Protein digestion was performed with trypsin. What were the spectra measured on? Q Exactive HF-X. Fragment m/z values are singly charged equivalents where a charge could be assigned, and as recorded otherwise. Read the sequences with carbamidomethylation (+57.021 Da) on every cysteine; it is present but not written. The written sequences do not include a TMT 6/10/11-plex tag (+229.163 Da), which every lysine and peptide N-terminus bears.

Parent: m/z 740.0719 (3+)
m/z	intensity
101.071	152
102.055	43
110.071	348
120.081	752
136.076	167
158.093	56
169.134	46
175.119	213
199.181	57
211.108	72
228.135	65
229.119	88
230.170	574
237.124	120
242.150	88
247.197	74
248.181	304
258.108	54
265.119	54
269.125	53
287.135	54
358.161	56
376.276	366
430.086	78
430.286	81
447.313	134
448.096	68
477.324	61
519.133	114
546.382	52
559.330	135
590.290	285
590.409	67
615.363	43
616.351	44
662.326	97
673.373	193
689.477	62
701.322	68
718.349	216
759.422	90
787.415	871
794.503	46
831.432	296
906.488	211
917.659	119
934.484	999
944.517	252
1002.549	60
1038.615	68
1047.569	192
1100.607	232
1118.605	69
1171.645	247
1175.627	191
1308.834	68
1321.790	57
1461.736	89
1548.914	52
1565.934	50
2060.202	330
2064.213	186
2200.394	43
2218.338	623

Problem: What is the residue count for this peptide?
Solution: Number of residues: 19.

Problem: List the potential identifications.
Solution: SLEGGNFIAGVLIQGTQER 99%

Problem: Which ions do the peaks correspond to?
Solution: 101.071: Imm-Q, 102.055: Imm-E, 120.081: Imm-F, 158.093: y1-NH3, 175.119: y1, 228.135: internal AGV, 230.170: whole tag, 242.150: internal IQ, 258.108: internal QE, 287.135: y2-NH3, 430.286: b2, 559.330: b3, 590.290: y5, 616.351: b4, 673.373: b5, 701.322: y6-NH3, 718.349: y6, 759.422: a6, 787.415: b6, 831.432: y7, 906.488: a7, 934.484: b7, 944.517: y8, 1047.569: b8, 1100.607: y10, 1118.605: b9, 1171.645: y11, 1175.627: b10

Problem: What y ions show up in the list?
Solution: y1, y5, y6, y7, y8, y10 and y11.

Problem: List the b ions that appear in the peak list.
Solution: b2, b3, b4, b5, b6, b7, b8, b9 and b10.

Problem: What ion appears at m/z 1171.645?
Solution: That's y11 at m/z 1171.645, in other words the last 11 residues (AGVLIQGTQER), charge 1+.